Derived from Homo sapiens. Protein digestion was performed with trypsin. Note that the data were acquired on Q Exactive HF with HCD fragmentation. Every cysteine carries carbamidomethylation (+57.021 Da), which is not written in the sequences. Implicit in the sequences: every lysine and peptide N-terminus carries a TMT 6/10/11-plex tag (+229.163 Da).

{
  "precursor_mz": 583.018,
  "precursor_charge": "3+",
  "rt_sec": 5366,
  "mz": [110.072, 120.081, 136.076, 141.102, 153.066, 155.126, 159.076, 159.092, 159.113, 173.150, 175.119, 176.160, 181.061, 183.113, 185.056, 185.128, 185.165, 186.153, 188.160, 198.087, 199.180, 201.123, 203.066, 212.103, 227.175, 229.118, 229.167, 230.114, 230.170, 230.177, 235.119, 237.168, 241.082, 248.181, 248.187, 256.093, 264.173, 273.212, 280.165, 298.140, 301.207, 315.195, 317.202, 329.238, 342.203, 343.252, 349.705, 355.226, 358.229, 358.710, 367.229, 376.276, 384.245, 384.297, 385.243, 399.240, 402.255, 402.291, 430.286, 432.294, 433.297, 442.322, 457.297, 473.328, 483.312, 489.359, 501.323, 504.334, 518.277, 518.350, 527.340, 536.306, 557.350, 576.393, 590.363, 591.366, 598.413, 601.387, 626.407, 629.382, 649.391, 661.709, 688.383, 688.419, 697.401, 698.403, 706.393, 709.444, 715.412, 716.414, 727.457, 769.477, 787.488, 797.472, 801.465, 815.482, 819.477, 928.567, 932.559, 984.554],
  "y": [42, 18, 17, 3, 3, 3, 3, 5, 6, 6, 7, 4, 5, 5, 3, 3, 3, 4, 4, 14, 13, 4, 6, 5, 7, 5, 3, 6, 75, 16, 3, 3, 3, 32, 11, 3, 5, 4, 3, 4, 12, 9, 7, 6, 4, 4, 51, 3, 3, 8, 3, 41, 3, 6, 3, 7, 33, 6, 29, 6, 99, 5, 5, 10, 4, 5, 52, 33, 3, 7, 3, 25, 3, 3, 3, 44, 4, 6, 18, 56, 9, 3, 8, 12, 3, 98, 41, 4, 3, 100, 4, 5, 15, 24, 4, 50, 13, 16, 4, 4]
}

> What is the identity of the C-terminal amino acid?
Lysine (K)

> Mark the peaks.
376.276 = y1 | 433.297 = y2 | 504.334 = y3 | 591.366 = y4 | 706.393 = y5 | 819.477 = y6 | 932.559 = y7 | 301.207 = b1 | 402.255 = b2 | 501.323 = b3 | 629.382 = b4 | 716.414 = b5 | 815.482 = b6 | 928.567 = b7 | 688.383 = y5-H2O | 801.465 = y6-H2O | 715.412 = y12-NH3++ | 384.245 = b2-H2O | 483.312 = b3-H2O | 698.403 = b5-H2O | 797.472 = b6-H2O | 273.212 = a1 | 473.328 = a3 | 601.387 = a4 | 688.419 = a5 | 787.488 = a6 | 159.076 = SA internal | 183.113 = TV-H2O internal | 185.056 = DS-H2O internal | 199.180 = LL-CO internal | 201.123 = TV internal | 203.066 = DS internal | 227.175 = LL internal | 229.118 = LD internal | 342.203 = LLD internal | 230.170 = cleaved tag

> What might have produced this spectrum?
ATVQSVLLDSAGK 99%

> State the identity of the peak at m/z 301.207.
m/z 301.207 corresponds to b1, i.e. the first residue (A), charge 1+.

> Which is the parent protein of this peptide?
All-trans-retinol 13,14-reductase (RETSAT, Q6NUM9), residues 318 to 330.

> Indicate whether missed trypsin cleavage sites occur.
Missed sites: 0.

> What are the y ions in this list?
y1, y2, y3, y4, y5, y6 and y7.